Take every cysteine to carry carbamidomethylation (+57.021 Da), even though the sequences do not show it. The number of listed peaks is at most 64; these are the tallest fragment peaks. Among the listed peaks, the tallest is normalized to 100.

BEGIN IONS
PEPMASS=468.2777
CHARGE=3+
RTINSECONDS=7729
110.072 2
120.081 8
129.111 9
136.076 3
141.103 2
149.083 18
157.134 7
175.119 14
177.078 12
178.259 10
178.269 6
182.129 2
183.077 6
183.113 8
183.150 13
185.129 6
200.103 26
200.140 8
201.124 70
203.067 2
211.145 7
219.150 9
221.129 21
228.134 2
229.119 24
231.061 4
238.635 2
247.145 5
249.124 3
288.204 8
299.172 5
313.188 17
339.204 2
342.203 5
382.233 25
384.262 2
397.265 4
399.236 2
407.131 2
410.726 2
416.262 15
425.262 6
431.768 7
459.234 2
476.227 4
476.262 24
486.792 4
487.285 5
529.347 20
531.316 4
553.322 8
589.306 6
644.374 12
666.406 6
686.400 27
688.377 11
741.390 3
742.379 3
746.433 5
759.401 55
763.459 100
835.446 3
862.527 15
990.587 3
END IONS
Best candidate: DLLAQVPLQHLR [0.99]
Modifications: none; Share of listed intensity explained: 58%; Protein match: Trans-aconitate 2-methyltransferase (tam, Q2KAZ5); Protein positions: 21-32; Species: Rhizobium etli; Neutral mass: 1401.811 Da
Fragment ions: imm H at 110.07 | int(LA-28) at 157.13 | y1 at 175.12 | int(PL-28) at 183.15 | int(LA) at 185.13 | int(AQ) at 200.10 | int(QV-28) at 200.14 | a2 at 201.12 | int(PL) at 211.15 | int(QV) at 228.13 | b2 at 229.12 | y2 at 288.20 | int(AQV) at 299.17 | int(LAQ) at 313.19 | int(PLQ) at 339.20 | b3 at 342.20 | y6^2 at 382.23 | y3 at 425.26 | y7^2 at 431.77 | int(PLQH) at 476.26 | y8-17^2 at 487.29 | y9^2 at 531.32 | y4 at 553.32 | y5 at 666.41 | y6-17 at 746.43 | y6 at 763.46 | y7 at 862.53 | y8 at 990.59

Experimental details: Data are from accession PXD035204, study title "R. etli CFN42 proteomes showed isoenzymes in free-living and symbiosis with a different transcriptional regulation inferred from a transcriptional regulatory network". Sample from Rhizobium etli CFN 42. Experimental condition: strain: CFN42; material: free-living cells; setting: free-living culture; time: 6 h growth; medium: minimal medium with ammonium chloride and succinate. The proteins underwent trypsin digestion. Instrument = LTQ; fragmentation = HCD.